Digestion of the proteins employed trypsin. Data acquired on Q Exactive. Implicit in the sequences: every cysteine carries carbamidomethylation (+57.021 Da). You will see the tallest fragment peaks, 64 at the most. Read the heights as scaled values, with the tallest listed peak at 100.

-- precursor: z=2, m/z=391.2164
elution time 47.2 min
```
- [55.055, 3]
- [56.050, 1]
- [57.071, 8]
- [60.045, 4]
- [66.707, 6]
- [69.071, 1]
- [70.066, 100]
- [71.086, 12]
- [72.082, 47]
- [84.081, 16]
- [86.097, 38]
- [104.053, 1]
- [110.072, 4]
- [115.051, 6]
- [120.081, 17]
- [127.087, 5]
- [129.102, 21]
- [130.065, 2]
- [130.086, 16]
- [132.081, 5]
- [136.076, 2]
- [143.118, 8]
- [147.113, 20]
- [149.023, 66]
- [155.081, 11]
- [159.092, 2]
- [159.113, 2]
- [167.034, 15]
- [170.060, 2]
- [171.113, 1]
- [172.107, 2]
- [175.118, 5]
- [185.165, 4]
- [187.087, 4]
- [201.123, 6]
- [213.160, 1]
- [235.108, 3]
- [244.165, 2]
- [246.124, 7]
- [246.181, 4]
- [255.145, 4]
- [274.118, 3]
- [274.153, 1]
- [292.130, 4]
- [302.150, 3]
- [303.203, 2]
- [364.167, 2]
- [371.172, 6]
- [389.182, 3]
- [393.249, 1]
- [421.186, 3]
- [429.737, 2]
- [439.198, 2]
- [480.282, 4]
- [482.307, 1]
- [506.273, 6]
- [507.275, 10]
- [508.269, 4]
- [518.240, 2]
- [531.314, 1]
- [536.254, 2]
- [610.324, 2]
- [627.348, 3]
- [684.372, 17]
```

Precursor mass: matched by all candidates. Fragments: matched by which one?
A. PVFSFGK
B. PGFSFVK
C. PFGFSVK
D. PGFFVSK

Final answer: B, PGFSFVK.

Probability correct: 0.99
Fragment annotation:
60.045 Imm-S
70.066 Imm-P
72.082 Imm-V
84.081 Imm-K-NH3
120.081 Imm-F
127.087 a2
129.102 y1-H2O
130.086 y1-NH3
147.113 y1
155.081 b2
235.108 FS internal
246.181 y2
274.118 GFS-H2O internal
274.153 a3
292.130 GFS internal
302.150 b3
371.172 b4-H2O
389.182 b4
393.249 y3
439.198 GFSF internal
480.282 y4
518.240 b5-H2O
536.254 b5
610.324 y5-NH3
627.348 y5
684.372 y6